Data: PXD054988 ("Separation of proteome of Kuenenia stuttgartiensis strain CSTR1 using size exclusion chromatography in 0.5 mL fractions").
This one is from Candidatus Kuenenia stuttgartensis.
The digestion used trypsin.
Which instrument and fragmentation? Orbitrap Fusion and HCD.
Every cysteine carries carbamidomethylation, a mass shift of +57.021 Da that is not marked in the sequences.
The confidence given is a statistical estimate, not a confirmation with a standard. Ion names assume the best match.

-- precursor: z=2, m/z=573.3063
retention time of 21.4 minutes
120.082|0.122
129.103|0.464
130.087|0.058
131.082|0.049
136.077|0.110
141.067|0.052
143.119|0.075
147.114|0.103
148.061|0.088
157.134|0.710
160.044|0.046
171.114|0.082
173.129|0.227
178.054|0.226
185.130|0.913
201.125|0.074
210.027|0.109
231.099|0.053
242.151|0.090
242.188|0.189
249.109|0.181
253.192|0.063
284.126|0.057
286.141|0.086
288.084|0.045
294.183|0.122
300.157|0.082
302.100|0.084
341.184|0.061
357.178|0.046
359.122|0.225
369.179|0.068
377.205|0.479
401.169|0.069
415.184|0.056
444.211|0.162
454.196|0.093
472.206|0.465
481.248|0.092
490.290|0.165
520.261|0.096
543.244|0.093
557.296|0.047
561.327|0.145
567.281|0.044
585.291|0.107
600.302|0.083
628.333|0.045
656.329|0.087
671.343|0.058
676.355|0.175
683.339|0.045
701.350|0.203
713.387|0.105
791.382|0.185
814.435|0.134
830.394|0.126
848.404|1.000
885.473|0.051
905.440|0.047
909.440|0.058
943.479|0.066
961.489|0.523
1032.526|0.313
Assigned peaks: 148.061 = y1+ +E, 249.109 = y2+ +T, 377.205 = y3+ +K, 490.290 = y4+ +L, 561.327 = y5+ +A, 676.355 = y6+ +D, 791.382 = y7+ +D, 848.404 = y8+ +G, 961.489 = y9+ +I, 481.248 = y9++, 1032.526 = y10+ +A, 185.130 = b2+ +IA, 585.291 = b6+, 656.329 = b7+ +A, 231.099 = y2-H2O+, 830.394 = y8-H2O+, 943.479 = y9-H2O+, 567.281 = b6-H2O+, 157.134 = a2+, 557.296 = a6+, 628.333 = a7+, 143.119 = internal-IG-CO, 171.114 = internal-IG, 242.151 = internal-AIG, 242.188 = internal-LK, 286.141 = internal-IGD, 288.084 = internal-GDD, 300.157 = internal-DAL, 302.100 = internal-DDA, 357.178 = internal-AIGD, 359.122 = internal-GDDA, 401.169 = internal-IGDD, 415.184 = internal-DDAL
Matches: {"IAIGDDALKTE": "near certain"}
Modified residues: none
Formula: C49H84N12O19
Calculated monoisotopic mass: 1144.5976 Da
Mass error: +0.4 ppm
Matched intensity: 64%
Cleavages seen: 10 of 10
Source protein: peptidylprolyl isomerase (surA, Q1PW67)
Position in protein: 110-120
Taxon: Kuenenia stuttgartiensis
Neutral mass: 1144.598 Da
Peptide ends: one end was not made by the enzyme